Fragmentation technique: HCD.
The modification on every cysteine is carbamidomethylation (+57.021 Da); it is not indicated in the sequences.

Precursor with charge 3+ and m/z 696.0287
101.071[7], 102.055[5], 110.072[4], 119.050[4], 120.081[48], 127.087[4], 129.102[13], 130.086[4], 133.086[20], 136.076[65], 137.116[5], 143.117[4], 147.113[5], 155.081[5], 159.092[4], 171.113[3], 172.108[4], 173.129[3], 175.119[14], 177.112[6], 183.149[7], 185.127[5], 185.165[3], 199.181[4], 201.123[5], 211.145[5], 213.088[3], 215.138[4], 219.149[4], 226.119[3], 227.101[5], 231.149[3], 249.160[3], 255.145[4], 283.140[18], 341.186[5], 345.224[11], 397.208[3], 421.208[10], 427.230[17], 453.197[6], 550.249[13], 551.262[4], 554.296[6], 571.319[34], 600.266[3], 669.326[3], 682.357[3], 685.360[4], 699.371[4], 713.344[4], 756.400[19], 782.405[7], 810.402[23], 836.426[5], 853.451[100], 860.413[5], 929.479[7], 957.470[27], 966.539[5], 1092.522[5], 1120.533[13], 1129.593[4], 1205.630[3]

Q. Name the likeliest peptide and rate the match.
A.
1. PPPEEFLFYLPGQPEGIR	0.99

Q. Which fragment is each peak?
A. 101.071 -> immonium Q; 102.055 -> immonium E; 120.081 -> immonium F; 127.087 -> internal PG-CO; 136.076 -> immonium Y; 143.117 -> internal GI-CO; 155.081 -> internal PG; 171.113 -> internal GI; 175.119 -> y1; 183.149 -> internal LP-CO; 211.145 -> internal LP; 226.119 -> internal QP; 227.101 -> internal PE; 283.140 -> internal PGQ; 341.186 -> y6-H2O^2; 345.224 -> y3; 397.208 -> internal PEGI; 421.208 -> b4; 427.230 -> y8^2; 453.197 -> internal PPEE; 550.249 -> b5; 554.296 -> y5-NH3; 571.319 -> y5; 600.266 -> internal PPEEF; 682.357 -> y6-NH3; 699.371 -> y6; 756.400 -> y7; 782.405 -> a7; 810.402 -> b7; 836.426 -> y8-NH3; 853.451 -> y8; 929.479 -> a8; 957.470 -> b8; 966.539 -> y9; 1120.533 -> b9; 1129.593 -> y10